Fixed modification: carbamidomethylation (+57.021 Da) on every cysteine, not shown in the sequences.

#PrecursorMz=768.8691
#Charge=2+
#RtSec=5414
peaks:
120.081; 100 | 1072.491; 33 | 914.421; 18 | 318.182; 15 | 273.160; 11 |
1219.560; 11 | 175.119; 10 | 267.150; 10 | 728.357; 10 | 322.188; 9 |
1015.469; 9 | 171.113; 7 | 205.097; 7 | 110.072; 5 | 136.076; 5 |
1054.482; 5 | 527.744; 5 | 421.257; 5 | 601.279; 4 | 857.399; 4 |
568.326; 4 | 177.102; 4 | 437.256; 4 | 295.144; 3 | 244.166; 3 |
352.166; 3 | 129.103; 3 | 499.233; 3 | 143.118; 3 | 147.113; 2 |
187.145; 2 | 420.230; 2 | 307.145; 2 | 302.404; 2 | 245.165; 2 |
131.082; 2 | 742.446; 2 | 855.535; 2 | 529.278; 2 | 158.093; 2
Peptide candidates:
#1 LGFFGTGECFVFR: 0.99
Elemental formula: C73H101N17O18S
Monoisotopic mass: 1535.7231 Da
Bond coverage: 11 of 12
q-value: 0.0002
From protein: TBC1 domain family member 24 (TBC1D24, Q9ULP9)
Location: 422-434
Peak assignments:
175.119	y1
322.188	y2
421.257	y3
568.326	y4
728.357	y5
857.399	y6
914.421	y7
1015.469	y8
1072.491	y9
1219.560	y10
171.113	b2
318.182	b3
158.093	y1-NH3
499.233	y8-H2O++
1054.482	y9-H2O
527.744	y9-H2O++
601.279	y10-H2O++
143.118	a2
177.102	int GF-CO
205.097	int GF
267.150	int FF-CO
295.144	int FF
352.166	int GFF
120.081	F immonium

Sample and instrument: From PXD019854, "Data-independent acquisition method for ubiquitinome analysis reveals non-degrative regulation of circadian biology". Sample source (organism): Homo sapiens. Conditions of this sample: strain: U2OS; material: cells; treatment: MG132 (proteasome inhibitor); dose: 10 µM; time: 4 h; medium: DMEM with 10% fetal bovine serum; extract: diGly (K-ε-GG) antibody enrichment; fraction: pool P1. The enzyme used for digestion was trypsin. Instrument = Q Exactive; fragmentation = HCD.